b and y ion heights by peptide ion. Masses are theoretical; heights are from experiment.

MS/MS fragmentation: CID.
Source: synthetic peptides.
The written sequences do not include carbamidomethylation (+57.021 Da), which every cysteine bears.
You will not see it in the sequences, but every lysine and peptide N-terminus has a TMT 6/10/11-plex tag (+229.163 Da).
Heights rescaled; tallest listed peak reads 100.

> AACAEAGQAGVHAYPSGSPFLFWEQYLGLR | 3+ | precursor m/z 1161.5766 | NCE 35
345.224 [2.00] y3;
372.244 [5.00] b2;
439.740 [2.00] y7++;
458.309 [4.00] y4;
532.275 [8.00] b3;
532.780 [3.00] y8++;
603.312 [11.00] b4;
606.314 [2.00] y9++;
621.372 [4.00] y5;
662.856 [18.99] y10++;
676.833 [100.00] b12++;
712.351 [96.00] b13++;
732.355 [31.01] b5;
736.390 [2.00] y11++;
749.430 [13.00] y6;
784.917 [8.00] y12++;
793.883 [98.00] b14++;
803.392 [20.00] b6;
828.433 [5.00] y13++;
842.409 [8.00] b15++;
856.943 [4.00] y14++;
860.413 [11.00] b7;
878.473 [16.00] y7;
885.925 [7.00] b16++;
900.459 [8.00] y15++;
914.436 [6.00] b17++;
948.986 [35.01] y16++;
957.952 [11.00] b18++;
988.472 [27.00] b8;
1006.478 [5.00] b19++;
1030.517 [16.00] y17++;
1059.509 [22.00] b9;
1064.552 [25.00] y8;
1066.036 [17.00] y18++;
1080.013 [10.00] b20++;
1116.531 [40.99] b10;
1134.565 [25.00] y19++;
1136.555 [17.00] b21++;
1184.100 [2.00] y20++;
1210.089 [7.00] b22++;
1211.621 [24.00] y9;
1212.610 [15.00] y21++;
1215.599 [72.02] b11;
1248.129 [8.00] y22++;
1303.128 [6.00] b23++;
1312.158 [5.00] y23++;
1324.705 [9.00] y10;
1340.669 [6.00] y24++;
1352.658 [12.00] b12;
1367.650 [12.00] b24++;
1376.188 [7.00] y25++;
1423.695 [10.00] b13;
1431.679 [7.00] b25++;
1440.709 [4.00] y26++;
1471.773 [4.00] y11;
1476.227 [4.00] y27++;
1513.211 [2.00] b26++;
1556.243 [3.00] y28++;
1568.826 [35.01] y12;
1569.753 [34.01] b27++;
1586.758 [13.00] b14;
1591.761 [6.00] y29++;
1598.263 [5.00] b28++;
1654.805 [6.00] b29++;
1655.858 [12.00] y13;
1712.880 [5.00] y14;
1799.911 [5.00] y15;
1827.865 [1.00] b17;
1896.964 [68.99] y16

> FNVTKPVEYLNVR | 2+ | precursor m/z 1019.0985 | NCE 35
377.239 [8.00] b1;
388.230 [2.00] y3;
491.282 [18.99] b2;
501.314 [2.00] y4;
573.358 [1.00] b6++;
590.350 [13.00] b3;
622.892 [3.00] b7++;
664.378 [37.99] y5;
673.903 [6.00] y9++;
687.413 [17.00] b8++;
691.398 [9.00] b4;
724.427 [9.00] y10++;
768.945 [15.00] b9++;
773.961 [7.00] y11++;
793.420 [8.00] y6;
825.487 [15.00] b10++;
830.983 [23.00] y12++;
882.508 [52.00] b11++;
892.489 [4.00] y7;
932.043 [27.00] b12++;
989.541 [100.00] y8;
1048.656 [37.01] b5;
1145.708 [2.00] b6;
1244.777 [11.00] b7;
1346.799 [16.00] y9;
1373.819 [27.00] b8;
1447.847 [29.00] y10;
1536.883 [2.00] b9;
1546.915 [7.00] y11;
1649.967 [3.00] b10;
1660.958 [15.00] y12;
1764.010 [4.00] b11;
1863.078 [12.00] b12

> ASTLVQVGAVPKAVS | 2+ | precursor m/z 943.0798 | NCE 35
301.207 [3.00] b1;
388.239 [5.00] b2;
489.287 [13.00] b3;
602.371 [32.01] b4;
633.413 [2.00] y4;
701.440 [38.99] b5;
730.466 [100.00] y5;
805.506 [15.00] b12++;
829.534 [66.02] y6;
841.024 [25.00] b13++;
890.558 [64.01] b14++;
900.572 [13.00] y7;
928.567 [22.00] b7;
957.593 [46.00] y8;
985.588 [17.00] b8;
1056.625 [54.98] b9;
1155.693 [58.01] b10;
1184.720 [25.00] y10;
1283.788 [15.00] y11;
1396.873 [4.00] y12;
1497.920 [2.00] y13;
1584.952 [3.00] y14

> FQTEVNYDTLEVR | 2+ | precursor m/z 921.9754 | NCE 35
274.187 [15.00] y2;
377.239 [17.00] b1;
403.230 [3.00] y3;
505.297 [18.01] b2;
516.314 [2.00] y4;
606.345 [12.00] b3;
617.362 [100.00] y5;
619.307 [2.00] y10++;
732.389 [8.00] y6;
735.387 [45.00] b4;
834.456 [30.00] b5;
895.452 [9.00] y7;
948.499 [24.00] b6;
1009.495 [20.00] y8;
1108.563 [27.00] y9;
1111.562 [14.00] b7;
1226.589 [100.00] b8;
1237.606 [14.00] y10;
1327.637 [7.00] b9;
1338.654 [18.01] y11;
1440.721 [6.00] b10;
1466.712 [15.00] y12;
1569.763 [29.00] b11;
1668.832 [8.00] b12

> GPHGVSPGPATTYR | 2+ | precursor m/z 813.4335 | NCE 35
287.192 [16.00] b1;
338.182 [2.00] y2;
383.198 [4.00] y7++;
384.244 [4.00] b2;
431.243 [1.00] b7++;
431.725 [6.00] y8++;
439.230 [5.00] y3;
459.753 [9.00] b8++;
475.241 [3.00] y9++;
508.280 [2.00] b9++;
521.303 [36.01] b3;
524.775 [3.00] y10++;
540.278 [7.00] y4;
543.798 [12.00] b10++;
553.285 [1.00] y11++;
578.325 [50.98] b4;
594.322 [7.00] b11++;
611.315 [1.00] y5;
621.815 [7.00] y12++;
644.846 [8.00] b12++;
670.341 [6.00] y13++;
677.393 [81.98] b5;
708.367 [17.00] y6;
726.378 [14.00] b13++;
764.425 [66.99] b6;
765.389 [35.01] y7;
861.478 [4.00] b7;
862.442 [85.01] y8;
918.500 [15.00] b8;
949.474 [100.00] y9;
1048.542 [29.00] y10;
1086.589 [13.00] b10;
1105.564 [75.98] y11;
1187.637 [2.00] b11;
1242.623 [8.00] y12;
1288.685 [3.00] b12;
1339.675 [34.01] y13;
1451.748 [14.00] b13

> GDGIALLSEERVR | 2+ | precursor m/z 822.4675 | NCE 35
274.187 [3.00] y2;
287.192 [3.00] b1;
402.219 [32.01] b2;
430.288 [10.00] y3;
459.240 [5.00] b3;
501.291 [1.00] y8++;
536.809 [2.00] y9++;
559.331 [13.00] y4;
572.324 [11.00] b4;
593.351 [1.00] y10++;
621.862 [100.00] y11++;
643.361 [11.00] b5;
679.375 [7.00] y12++;
685.878 [7.00] b11++;
688.374 [2.00] y5;
735.412 [21.00] b12++;
756.445 [14.00] b6;
775.406 [7.00] y6;
869.529 [10.00] b7;
888.490 [7.00] y7;
956.561 [3.00] b8;
1001.574 [5.00] y8;
1072.611 [10.00] y9;
1085.604 [12.00] b9;
1214.647 [11.00] b10;
1242.716 [32.01] y11;
1370.748 [2.00] b11;
1469.816 [6.00] b12

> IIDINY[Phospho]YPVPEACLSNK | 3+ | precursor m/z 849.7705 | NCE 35
343.254 [2.00] b1;
376.276 [14.00] y1;
456.338 [2.00] b2;
461.255 [2.00] y6++;
490.319 [9.00] y2;
525.776 [1.00] y7++;
571.365 [4.00] b3;
574.303 [100.00] y8++;
577.351 [13.00] y3;
672.363 [15.00] y10++;
684.449 [2.00] b4;
690.435 [9.00] y4;
753.895 [4.00] y11++;
798.492 [3.00] b5;
875.410 [2.00] y12++;
921.503 [6.00] y6;
1041.522 [10.00] b6;
1046.487 [2.00] y15++;
1050.545 [2.00] y7;
1147.598 [14.00] y8;
1204.585 [15.00] b7;
1343.719 [1.00] y10;
1400.706 [31.01] b9

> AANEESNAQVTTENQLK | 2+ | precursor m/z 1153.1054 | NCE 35
372.244 [4.44] b2;
376.276 [42.21] y1;
486.287 [17.77] b3;
489.360 [13.33] y2;
581.337 [4.44] y8++;
615.330 [20.00] b4;
617.418 [13.33] y3;
645.367 [4.44] y9++;
731.461 [31.10] y4;
744.373 [39.99] b5;
781.423 [4.44] y12++;
831.405 [20.00] b6;
860.504 [17.77] y5;
910.465 [6.67] y14++;
945.448 [62.21] b7;
961.552 [51.12] y6;
967.487 [13.33] y15++;
1016.485 [68.90] b8;
1062.599 [100.00] y7;
1161.668 [17.77] y8;
1243.612 [44.43] b10;
1289.726 [22.22] y9;
1344.659 [17.77] b11;
1360.763 [37.77] y10;
1445.707 [4.44] b12;
1474.806 [17.77] y11;
1561.838 [24.44] y12;
1574.750 [6.67] b13;
1688.792 [11.11] b14;
1690.881 [8.89] y13;
1816.851 [4.44] b15;
1819.923 [4.44] y14;
1929.935 [13.33] b16;
1933.966 [8.89] y15